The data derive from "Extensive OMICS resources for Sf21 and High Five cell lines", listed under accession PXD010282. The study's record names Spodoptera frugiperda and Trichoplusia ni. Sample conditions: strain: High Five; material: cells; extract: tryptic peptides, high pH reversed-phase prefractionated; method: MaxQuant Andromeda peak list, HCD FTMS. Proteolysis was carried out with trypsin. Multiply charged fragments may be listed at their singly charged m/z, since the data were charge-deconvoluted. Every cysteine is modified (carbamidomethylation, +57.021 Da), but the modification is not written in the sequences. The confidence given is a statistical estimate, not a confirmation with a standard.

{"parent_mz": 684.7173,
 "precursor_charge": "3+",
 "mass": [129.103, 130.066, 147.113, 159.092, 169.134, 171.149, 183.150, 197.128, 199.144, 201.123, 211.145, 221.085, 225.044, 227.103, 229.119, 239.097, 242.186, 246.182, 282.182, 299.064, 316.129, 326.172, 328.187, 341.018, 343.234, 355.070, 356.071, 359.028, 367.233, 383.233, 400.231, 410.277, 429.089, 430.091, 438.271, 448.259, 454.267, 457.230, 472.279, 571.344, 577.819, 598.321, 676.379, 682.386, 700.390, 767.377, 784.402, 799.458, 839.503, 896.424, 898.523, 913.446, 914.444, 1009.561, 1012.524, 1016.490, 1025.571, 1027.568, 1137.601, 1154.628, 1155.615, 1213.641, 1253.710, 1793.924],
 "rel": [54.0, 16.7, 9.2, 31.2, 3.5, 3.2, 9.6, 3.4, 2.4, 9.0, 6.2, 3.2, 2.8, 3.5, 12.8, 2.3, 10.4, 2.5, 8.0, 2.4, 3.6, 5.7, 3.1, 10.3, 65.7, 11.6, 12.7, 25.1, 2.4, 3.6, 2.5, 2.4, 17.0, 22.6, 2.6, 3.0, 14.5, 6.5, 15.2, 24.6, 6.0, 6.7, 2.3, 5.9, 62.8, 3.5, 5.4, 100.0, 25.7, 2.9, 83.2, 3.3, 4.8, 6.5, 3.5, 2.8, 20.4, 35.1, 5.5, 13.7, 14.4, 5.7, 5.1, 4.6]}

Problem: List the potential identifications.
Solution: IKPIATTNWEVVEVEPVK
Conf.: 99%

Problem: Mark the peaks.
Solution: y1-H2O 129.10; y1 147.11; imm W 159.09; int(PV-CO) 169.13; int(VV-CO) 171.15; int(PI-CO) 183.15; int(PV) 197.13; int(VV) 199.14; int(EV-CO) 201.12; int(PI) 211.15; int(EP) 227.10; int(EV) 229.12; b2 242.19; y2 246.18; int(PIA) 282.18; int(WE) 316.13; int(VEP) 326.17; int(EVV) 328.19; y3 343.23; y7 2+ 400.23; int(KPIA) 410.28; y4-H2O 454.27; int(EVVE) 457.23; y4 472.28; y5 571.34; b10 2+ 577.82; y10-H2O 2+ 598.32; y6-H2O 682.39; y6 700.39; y7 799.46; b8 839.50; y8 898.52; y9-H2O 1009.56; b9 1025.57; y9 1027.57; b10-NH3 1137.60; b10 1154.63; y10 1213.64; b11 1253.71; y16-NH3 1793.92

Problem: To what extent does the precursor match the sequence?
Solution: With a calculated m/z of 684.7174, the error comes to -0.1 ppm.